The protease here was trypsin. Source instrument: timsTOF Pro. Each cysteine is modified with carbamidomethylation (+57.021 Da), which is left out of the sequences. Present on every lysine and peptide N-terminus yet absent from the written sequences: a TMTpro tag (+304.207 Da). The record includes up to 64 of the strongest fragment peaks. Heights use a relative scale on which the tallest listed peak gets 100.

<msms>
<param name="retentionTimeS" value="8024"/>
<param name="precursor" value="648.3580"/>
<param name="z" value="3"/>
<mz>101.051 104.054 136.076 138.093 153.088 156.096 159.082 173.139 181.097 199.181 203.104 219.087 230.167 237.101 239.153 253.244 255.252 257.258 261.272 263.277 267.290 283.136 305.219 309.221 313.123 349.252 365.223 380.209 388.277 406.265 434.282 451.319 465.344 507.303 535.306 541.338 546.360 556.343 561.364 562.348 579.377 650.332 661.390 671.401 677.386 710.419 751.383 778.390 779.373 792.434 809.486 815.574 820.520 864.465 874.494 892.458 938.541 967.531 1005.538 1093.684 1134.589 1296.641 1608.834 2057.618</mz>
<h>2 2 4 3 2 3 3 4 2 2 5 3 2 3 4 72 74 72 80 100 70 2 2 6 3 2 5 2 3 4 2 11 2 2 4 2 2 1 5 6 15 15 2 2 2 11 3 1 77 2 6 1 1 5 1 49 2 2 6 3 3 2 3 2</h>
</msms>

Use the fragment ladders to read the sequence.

The precursor at m/z 648.3580, charge 3+, has a neutral mass of 1942.052 Da.

y ladder from the C-terminus, baseline water + proton = 19.018:
y1 451.319: +432.301 = K(+304.21)
y2 579.377: +128.058 = Q
y3 710.419: +131.042 = M
y4 809.486: +99.067 = V
y5 938.541: +129.055 = E
Remaining mass between the last y ion and MH+: 1004.52 = residues left unassigned

From the N-terminus, the b series, with one proton (1.007) as its origin:
b1 406.265: +405.258 = T with the terminal +304.21
b2 535.306: +129.041 = E
b3 650.332: +115.026 = D
b4 779.373: +129.041 = E
b5 892.458: +113.085 = L/I
b6 1005.538: +113.080 = L/I
b7 1134.589: +129.051 = E

The matching peptide is TEDELLEVMQK; 1942.058 Da is its calculated mass. The masses do not tell L from I, so that choice is not read from the ladders.

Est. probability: 0.99
Fragment assignments: immonium M 104.054, b1 406.265, y1 451.319, a2 507.303, b2 535.306, y2-H2O 561.364, y2-NH3 562.348, y2 579.377, b3 650.332, y3 710.419, a4 751.383, b4 779.373, y4 809.486, a5 864.465, b5 892.458, y5 938.541, b6 1005.538, b7 1134.589